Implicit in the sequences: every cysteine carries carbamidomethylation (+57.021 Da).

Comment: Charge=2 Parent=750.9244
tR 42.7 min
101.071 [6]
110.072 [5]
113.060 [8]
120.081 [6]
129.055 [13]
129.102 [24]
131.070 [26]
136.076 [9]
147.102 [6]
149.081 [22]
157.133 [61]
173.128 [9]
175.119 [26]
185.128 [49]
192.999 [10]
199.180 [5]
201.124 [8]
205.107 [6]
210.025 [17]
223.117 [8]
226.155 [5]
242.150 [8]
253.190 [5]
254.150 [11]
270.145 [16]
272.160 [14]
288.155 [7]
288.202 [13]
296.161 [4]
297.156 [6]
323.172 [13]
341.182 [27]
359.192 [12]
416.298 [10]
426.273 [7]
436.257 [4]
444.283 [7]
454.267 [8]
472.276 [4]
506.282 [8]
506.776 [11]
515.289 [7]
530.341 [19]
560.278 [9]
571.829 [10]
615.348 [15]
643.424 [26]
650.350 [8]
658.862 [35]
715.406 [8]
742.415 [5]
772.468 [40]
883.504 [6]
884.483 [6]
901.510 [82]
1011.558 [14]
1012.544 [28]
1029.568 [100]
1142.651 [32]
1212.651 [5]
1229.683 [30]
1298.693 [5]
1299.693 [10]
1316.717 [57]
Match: ALSSLQEELNKLR
Chance of being right: 99%
PTMs: none
Theoretical neutral mass: 1499.8308 Da
Mass error: +2.3 ppm
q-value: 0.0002
Protein: Cell cycle progression protein 1 (CCPG1, Q9ULG6)
Taxon: Homo sapiens
Order not shown by the fragments: none
Annotated peaks: 1029.57 is y8, 901.51 is y7, 157.13 is a2, 1316.72 is y11, 185.13 is b2, 772.47 is y6, 658.86 is y11++, 1142.65 is y9, 1229.68 is y10, 1012.54 is y8-NH3, 341.18 is b4-H2O, 643.42 is y5, 175.12 is y1, 530.34 is y4, 270.15 is int. LSS-H2O, 615.35 is y10++, 272.16 is b3, 1011.56 is y8-H2O, 288.20 is y2, 359.19 is b4, 254.15 is b3-H2O, 506.78 is y8-NH3++, 571.83 is y9++, 1299.69 is y11-NH3, 416.30 is y3, 173.13 is int. LS-CO, 506.28 is y8-H2O++, 454.27 is b5-H2O, 242.15 is int. LQ, 201.12 is int. LS, 650.35 is y11-NH3++, 715.41 is y12++, 288.16 is int. LSS, 444.28 is a5, 515.29 is y8++, 101.07 is imm(Q), 884.48 is y7-NH3, 883.50 is y7-H2O, 742.42 is p-NH3++, 1212.65 is y10-NH3, 472.28 is b5

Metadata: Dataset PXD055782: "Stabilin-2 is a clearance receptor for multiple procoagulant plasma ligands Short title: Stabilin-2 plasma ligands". Organism: Homo sapiens. The sample: material: cultured cells incubated with human plasma; treatment: human plasma and biotin (TurboID proximity labeling); extract: streptavidin pull-down of biotinylated proteins. Proteins were digested with trypsin. Spectra from Q Exactive, fragmentation method HCD.